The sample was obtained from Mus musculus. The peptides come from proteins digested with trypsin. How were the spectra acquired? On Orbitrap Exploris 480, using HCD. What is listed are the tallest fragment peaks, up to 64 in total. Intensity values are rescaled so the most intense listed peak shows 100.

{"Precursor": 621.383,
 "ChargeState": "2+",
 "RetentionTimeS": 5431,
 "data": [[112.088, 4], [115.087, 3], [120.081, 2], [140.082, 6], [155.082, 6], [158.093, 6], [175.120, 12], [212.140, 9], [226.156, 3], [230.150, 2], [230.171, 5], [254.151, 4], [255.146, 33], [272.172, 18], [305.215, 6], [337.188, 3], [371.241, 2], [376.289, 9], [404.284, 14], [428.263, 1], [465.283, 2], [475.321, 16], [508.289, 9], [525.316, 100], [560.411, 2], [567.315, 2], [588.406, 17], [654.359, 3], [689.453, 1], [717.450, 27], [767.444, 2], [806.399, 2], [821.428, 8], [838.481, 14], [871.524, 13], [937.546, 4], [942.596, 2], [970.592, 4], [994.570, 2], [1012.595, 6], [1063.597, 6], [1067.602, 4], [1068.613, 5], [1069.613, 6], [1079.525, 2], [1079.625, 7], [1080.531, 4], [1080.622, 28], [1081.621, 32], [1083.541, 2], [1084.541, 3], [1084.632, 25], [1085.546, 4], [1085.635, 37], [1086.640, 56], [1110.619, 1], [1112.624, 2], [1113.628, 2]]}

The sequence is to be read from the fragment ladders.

The neutral mass is 1240.751 Da for the 2+ precursor at m/z 621.383.

Series: y; read from: C-terminus; start: water plus a proton (19.018):
y1 175.120: +156.102 = R
y2 272.172: +97.052 = P
y3 371.241: +99.069 = V
y4 428.263: +57.022 = G
y5 525.316: +97.053 = P
y6 654.359: +129.043 = E
y7 767.444: +113.085 = L/I
y8 838.481: +71.037 = A
The last y ion falls 403.28 short of MH+, which corresponds to V with the terminal +304.21

We read the b series from the N-terminus, starting from a proton (1.007):
b1 404.284: +403.277 = V with the terminal +304.21
b2 475.321: +71.037 = A
b3 588.406: +113.085 = L/I
b4 717.450: +129.044 = E
b6 871.524: +154.074 = a gap that may be G + P (this step gives no order)
b7 970.592: +99.068 = V
Step from the last b ion to MH+ less water: 253.16 = a gap that may be P + R (this step gives no order)

Peptide match (+304.21)-VAIEPGVPR; calc. mass 1240.746 Da. Caveat: nothing in these steps tells L from I.

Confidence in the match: high
Annotation: y1 at 175.120, y2 at 272.172, y3 at 371.241, y4 at 428.263, y5 at 525.316, y6 at 654.359, y7 at 767.444, y8 at 838.481, b1 at 404.284, b2 at 475.321, b3 at 588.406, b4 at 717.450, b6 at 871.524, b7 at 970.592, y1-NH3 at 158.093, y2-NH3 at 255.146, y5-NH3 at 508.289, a1 at 376.289, a3 at 560.411, a4 at 689.453, a7 at 942.596, PG internal at 155.082, PGV internal at 254.151, imm. R-NH3 at 112.088, intact tag at 305.215